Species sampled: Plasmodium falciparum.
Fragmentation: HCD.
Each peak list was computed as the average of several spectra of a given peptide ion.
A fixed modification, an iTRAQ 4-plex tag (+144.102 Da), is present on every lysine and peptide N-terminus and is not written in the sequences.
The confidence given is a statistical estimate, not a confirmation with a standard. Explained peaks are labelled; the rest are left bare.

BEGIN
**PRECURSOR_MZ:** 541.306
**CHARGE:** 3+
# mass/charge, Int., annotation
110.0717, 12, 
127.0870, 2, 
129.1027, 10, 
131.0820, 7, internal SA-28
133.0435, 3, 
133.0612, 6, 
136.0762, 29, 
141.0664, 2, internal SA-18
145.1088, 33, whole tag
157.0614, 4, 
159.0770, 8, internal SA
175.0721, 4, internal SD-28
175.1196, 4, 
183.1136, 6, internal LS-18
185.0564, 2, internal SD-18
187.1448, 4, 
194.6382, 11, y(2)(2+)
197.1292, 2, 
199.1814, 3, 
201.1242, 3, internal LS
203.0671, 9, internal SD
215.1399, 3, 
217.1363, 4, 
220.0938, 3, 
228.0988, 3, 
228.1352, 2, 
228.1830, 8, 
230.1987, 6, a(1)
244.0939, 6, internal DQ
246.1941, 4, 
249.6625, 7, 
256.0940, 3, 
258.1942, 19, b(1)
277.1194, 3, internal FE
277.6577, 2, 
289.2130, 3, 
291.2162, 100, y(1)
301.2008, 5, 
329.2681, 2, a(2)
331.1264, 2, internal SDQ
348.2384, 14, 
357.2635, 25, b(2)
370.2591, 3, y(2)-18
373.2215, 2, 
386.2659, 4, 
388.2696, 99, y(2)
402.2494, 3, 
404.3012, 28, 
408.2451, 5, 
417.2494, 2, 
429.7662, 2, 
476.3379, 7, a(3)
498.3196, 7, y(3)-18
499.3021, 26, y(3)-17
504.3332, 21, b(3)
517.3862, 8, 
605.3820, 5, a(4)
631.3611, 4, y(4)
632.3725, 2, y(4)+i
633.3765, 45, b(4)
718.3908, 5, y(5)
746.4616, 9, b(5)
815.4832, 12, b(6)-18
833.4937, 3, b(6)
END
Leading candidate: LVFELSASDQPK, 99%
Modifications: only the fixed ones
Elemental formula: C68[13C]6H120N16[15N]2O22
Calculated monoisotopic mass: 1620.8967 Da
Intensity explained: 72%
Bonds covered: 10 of 11
Order not fixed by the main ion series: D9-Q10